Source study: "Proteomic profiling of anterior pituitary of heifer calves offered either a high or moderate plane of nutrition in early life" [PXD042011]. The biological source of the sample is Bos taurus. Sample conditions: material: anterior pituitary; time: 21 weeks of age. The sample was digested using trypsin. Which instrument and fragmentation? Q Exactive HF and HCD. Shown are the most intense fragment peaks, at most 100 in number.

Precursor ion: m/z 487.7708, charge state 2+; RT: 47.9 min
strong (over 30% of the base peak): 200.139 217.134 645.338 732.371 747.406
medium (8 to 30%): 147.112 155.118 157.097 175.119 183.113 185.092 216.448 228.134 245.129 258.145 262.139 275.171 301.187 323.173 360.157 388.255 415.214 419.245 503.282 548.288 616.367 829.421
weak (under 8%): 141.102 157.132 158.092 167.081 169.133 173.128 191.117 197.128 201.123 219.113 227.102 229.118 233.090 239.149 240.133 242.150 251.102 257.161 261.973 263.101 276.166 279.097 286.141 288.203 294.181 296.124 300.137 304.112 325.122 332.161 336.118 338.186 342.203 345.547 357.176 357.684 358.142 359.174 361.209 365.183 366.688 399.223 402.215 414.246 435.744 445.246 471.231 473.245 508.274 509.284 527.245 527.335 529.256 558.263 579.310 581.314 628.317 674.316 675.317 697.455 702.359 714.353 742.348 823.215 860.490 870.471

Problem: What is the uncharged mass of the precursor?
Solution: 973.527 Da, calculated as (m/z − 1.00728) × 2.

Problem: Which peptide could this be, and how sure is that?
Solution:
1. NLMIDIQK [99%]

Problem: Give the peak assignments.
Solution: {"147.112": "y(1)+", "200.139": "a(2)+", "228.134": "b(2)+", "257.161": "y(2)-H2O+", "258.145": "y(2)-NH3+", "275.171": "y(2)+", "342.203": "int IDI", "357.176": "int DIQ", "359.174": "b(3)+", "360.157": "int MID", "388.255": "y(3)+", "473.245": "int LMID", "503.282": "y(4)+", "616.367": "y(5)+", "747.406": "y(6)+", "860.490": "y(7)+"}
Likely interfering peptide: FPSPEMIR/2 at m/z 488.75, with y(1)+ 175.119, b(2)+ 245.129, y(2)+ 288.203, b(3)+ 332.161, y(3)+ 419.245, y(4)+ 548.288, y(5)+ 645.338, y(6)+ 732.371, y(7)+ 829.421